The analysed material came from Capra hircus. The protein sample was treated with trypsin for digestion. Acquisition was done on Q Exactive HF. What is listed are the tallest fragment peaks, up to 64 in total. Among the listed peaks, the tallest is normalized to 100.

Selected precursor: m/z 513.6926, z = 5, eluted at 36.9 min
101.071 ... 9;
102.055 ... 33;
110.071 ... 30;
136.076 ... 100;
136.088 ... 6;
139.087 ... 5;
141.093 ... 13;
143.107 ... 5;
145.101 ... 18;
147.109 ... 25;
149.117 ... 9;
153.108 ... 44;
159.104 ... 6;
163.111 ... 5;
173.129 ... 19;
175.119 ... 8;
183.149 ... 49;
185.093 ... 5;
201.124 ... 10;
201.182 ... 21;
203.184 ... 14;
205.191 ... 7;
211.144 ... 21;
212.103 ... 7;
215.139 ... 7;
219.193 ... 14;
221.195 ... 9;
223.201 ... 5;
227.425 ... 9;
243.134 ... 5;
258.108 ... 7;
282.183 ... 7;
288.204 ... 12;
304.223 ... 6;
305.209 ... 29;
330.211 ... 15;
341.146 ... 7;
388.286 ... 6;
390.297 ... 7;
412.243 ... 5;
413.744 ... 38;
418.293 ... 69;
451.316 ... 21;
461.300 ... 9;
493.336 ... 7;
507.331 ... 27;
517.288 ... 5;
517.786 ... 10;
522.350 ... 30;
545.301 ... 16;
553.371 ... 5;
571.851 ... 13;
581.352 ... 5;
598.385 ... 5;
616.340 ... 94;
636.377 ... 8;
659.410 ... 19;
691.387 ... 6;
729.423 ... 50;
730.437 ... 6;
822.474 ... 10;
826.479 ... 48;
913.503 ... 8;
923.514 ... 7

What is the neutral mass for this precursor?
2563.427 Da, obtained as 5 × (m/z − 1.00728).

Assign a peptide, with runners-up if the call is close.
(+304.21)-LYK(+304.21)EELEQTYHAK(+304.21), confident, 99%

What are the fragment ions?
101.07 Imm-Q, 102.06 Imm-E, 110.07 Imm-H, 136.08 Imm-Y, 305.21 tag ion, 330.21 y3++, 390.30 a1+, 418.29 b1+, 451.32 y1+, 507.33 b3++, 517.29 y6-H2O++, 517.79 y6-NH3++, 522.35 y2+, 553.37 a2+, 571.85 b4++, 581.35 b2+, 636.38 b5++, 659.41 y3+, 691.39 int(K(+304.21)EE), 822.47 y4+, 923.51 y5+

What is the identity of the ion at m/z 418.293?
m/z 418.293 is labelled b1+, which refers to the first residue (L), charge 1+.

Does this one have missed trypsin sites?
The count is 1, after K3.